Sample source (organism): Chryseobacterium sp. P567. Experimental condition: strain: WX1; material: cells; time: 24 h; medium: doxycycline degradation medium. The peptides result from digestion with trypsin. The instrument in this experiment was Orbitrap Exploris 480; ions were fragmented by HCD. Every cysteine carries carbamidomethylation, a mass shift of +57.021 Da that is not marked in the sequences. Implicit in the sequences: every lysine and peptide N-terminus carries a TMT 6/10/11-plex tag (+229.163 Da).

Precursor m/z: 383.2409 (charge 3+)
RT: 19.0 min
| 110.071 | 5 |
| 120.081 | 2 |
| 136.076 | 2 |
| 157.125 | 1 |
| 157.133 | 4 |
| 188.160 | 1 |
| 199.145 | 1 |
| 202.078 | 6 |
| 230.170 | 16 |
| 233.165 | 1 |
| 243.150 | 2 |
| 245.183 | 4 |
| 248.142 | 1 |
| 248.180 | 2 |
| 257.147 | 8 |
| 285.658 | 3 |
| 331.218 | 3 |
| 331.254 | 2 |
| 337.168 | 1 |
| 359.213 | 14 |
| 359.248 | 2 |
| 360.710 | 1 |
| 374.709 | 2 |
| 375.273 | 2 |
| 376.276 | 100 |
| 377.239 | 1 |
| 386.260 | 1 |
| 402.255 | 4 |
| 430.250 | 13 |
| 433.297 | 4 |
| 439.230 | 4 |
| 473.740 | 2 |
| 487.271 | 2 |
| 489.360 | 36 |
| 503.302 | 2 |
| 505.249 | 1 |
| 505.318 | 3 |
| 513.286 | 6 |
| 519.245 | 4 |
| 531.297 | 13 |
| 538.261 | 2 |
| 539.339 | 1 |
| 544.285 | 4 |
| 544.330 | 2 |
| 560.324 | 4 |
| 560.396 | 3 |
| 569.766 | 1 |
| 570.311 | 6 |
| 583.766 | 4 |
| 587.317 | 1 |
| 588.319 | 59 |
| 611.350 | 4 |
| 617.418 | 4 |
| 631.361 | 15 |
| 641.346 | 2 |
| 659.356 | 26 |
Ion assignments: 376.276 -> y(1) +K; 489.360 -> y(2) +L; 245.183 -> y(2)^2; 560.396 -> y(3) +A; 617.418 -> y(4) +G; 359.213 -> b(1) +E; 430.250 -> b(2) +A; 531.297 -> b(3) +T; 588.319 -> b(4) +G; 659.356 -> b(5) +A; 359.248 -> y(1)-NH3; 513.286 -> b(3)-H2O; 570.311 -> b(4)-H2O; 641.346 -> b(5)-H2O; 331.218 -> a(1); 402.255 -> a(2); 503.302 -> a(3); 560.324 -> a(4); 631.361 -> a(5); 377.239 -> precursor-H2O^3; 230.170 -> cleaved tag
Suggested sequence: EATGALK 99%
Modified residues: only the fixed ones | Elemental formula: C45[13C]8H92N10[15N]2O15 | Monoisotopic mass: 1146.7014 Da | Backbone bonds with an ion: 6 of 6 | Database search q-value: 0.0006 | Order not fixed by the main ion series: none